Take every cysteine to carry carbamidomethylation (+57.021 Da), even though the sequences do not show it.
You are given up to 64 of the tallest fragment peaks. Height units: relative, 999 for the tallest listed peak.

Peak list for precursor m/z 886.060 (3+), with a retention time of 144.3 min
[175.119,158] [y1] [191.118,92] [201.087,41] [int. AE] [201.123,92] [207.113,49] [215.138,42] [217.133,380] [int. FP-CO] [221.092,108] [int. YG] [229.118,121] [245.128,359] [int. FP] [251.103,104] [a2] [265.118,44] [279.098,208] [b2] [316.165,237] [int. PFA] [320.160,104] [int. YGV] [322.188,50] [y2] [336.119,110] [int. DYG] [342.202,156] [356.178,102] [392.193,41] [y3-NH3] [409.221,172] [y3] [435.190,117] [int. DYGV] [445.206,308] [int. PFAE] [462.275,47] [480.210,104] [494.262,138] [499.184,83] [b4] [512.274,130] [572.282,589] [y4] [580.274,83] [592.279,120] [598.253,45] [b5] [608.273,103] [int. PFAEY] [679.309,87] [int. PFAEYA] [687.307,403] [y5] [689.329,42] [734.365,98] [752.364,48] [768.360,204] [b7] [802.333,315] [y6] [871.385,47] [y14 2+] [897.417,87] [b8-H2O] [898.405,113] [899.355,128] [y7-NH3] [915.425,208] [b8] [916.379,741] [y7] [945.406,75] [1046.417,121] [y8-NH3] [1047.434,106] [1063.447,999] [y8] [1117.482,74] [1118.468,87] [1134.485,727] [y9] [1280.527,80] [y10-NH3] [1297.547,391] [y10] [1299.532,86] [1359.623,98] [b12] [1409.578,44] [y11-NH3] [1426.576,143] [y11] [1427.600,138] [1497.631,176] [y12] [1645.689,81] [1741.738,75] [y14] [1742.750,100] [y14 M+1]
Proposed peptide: YDYGVGLFPFAEYAFNDDYSFR, 99%
Elemental formula: C128H162N26O37
Theoretical neutral mass: 2655.1594 Da
Share of listed intensity explained: 79%
Backbone bonds with an ion: 17 of 21
Protein match: Uncharacterized protein (B9G79_09075, A0A1Z3NDC5)
Precursor neutral mass: 2655.158 Da

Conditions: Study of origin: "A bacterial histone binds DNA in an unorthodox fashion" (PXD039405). Recorded for this sample: organism: Bdellovibrio bacteriovorus; material: cells; extract: whole cell extract; method: Q Exactive, HCD, 120 min gradient. Cleavage enzyme: trypsin. Fragmented by HCD.